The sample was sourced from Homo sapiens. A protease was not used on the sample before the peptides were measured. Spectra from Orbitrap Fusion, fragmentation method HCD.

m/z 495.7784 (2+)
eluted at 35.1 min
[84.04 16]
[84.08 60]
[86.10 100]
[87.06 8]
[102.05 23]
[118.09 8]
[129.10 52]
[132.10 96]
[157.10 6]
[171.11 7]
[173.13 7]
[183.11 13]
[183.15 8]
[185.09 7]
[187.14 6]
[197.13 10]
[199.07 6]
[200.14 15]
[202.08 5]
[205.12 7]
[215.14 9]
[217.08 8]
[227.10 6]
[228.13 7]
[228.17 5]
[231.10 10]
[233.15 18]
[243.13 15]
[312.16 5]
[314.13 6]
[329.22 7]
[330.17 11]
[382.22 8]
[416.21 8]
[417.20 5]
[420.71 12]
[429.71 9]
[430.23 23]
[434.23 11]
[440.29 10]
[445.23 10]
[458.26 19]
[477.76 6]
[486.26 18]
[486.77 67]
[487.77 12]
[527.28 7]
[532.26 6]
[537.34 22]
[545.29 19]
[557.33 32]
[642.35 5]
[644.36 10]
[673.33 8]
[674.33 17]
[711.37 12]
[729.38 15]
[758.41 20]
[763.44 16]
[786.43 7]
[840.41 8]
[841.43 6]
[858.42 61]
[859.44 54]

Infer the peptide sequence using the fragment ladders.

Precursor m/z 495.7784, charge 2+, neutral mass 989.542 Da.

y fragments, read from the C-terminus, starting with one water and one proton (19.018):
y1 132.10: +113.08 = L/I
y2 233.15: +101.05 = T
y4 434.23: +201.08 = a mass that would fit N + S
Between the last y ion and the whole peptide (MH+): 556.32 = an unassigned stretch

The b ions, taken from the N-terminus, build up from a proton (1.007):
b2 228.17: +227.16 = a mass that would fit K + V
b3 329.22: +101.05 = T
b4 458.26: +129.04 = E
b5 557.33: +99.07 = V
b6 644.36: +87.03 = S
b7 758.41: +114.05 = N
Mass difference, last b ion to MH+ minus H2O: 214.13 = a mass that would fit L/I + T

These singly charged ions give only part of the sequence: {227.16}TEVSNTL. Any L could be I.

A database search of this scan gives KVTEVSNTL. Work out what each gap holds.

Gap 227.16 -> KV (227.163)
The peptide's calculated mass is 989.539 Da.

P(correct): 99%
Annotated peaks: y1 at 132.10 | y2 at 233.15 | y4 at 434.23 | b2 at 228.17 | b3 at 329.22 | b4 at 458.26 | b5 at 557.33 | b6 at 644.36 | b7 at 758.41 | b8++ at 430.23 | y2-H2O at 215.14 | y3-NH3 at 330.17 | y4-H2O at 416.21 | y4-NH3 at 417.20 | prec-H2O++ at 486.77 | internal SN at 202.08 | internal TE at 231.10 | imm. E-H2O at 84.04 | imm. K-NH3 at 84.08 | imm. L/I at 86.10 | imm. N at 87.06 | imm. E at 102.05
Probable second peptide in the scan: KISESPSEI, charge 2, m/z 495.26; its peaks: y4 at 445.23 | y5 at 532.26 | b5 at 545.29 | b6 at 642.35 | b7 at 729.38 | b8 at 858.42